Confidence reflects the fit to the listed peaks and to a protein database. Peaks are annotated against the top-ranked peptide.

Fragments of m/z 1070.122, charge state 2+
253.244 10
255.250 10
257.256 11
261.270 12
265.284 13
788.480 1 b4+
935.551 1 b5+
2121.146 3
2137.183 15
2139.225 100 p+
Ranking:
1) [TMTpro]-ILEQFPGGSVDLQK[TMTpro]: about even
Observed mass: 2138.229 Da

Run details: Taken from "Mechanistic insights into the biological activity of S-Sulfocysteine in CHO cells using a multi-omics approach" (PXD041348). The sample derives from Cricetulus griseus. The protein sample was treated with trypsin for digestion. Instrument: timsTOF Pro.